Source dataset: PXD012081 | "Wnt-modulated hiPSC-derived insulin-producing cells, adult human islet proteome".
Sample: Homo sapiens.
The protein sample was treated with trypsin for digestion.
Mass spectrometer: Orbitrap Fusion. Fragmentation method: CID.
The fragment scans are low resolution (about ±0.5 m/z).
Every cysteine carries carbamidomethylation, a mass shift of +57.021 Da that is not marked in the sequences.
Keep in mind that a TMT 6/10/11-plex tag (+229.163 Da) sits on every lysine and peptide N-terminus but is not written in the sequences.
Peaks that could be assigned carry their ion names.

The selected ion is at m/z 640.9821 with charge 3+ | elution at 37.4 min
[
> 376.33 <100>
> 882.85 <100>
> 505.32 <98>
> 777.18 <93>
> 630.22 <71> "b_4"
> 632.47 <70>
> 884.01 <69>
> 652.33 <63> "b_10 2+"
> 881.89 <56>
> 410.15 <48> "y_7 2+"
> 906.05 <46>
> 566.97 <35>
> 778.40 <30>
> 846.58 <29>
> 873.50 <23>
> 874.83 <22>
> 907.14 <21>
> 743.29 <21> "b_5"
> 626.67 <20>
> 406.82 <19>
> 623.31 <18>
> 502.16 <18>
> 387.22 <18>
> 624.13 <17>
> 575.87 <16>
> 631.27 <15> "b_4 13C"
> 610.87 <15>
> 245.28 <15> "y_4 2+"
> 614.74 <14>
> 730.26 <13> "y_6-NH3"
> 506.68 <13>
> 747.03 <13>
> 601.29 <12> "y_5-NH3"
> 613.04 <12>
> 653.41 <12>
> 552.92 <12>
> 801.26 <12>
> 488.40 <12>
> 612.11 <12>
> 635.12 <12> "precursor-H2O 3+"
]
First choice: AEAELCAEAEETRGR
Certainty: highly likely
Modified residues: only the fixed ones | Calculated mass: 1919.9210 Da | Precursor error: +1.8 ppm | Bond coverage: 5 of 14 | Protein: Myosin-14 (MYH14, Q7Z406) | Position in protein: 915-929 | Observed mass: 1919.924 Da | Order not shown by the fragments: A1-E4, C6-E8, A9-E10, T12-R15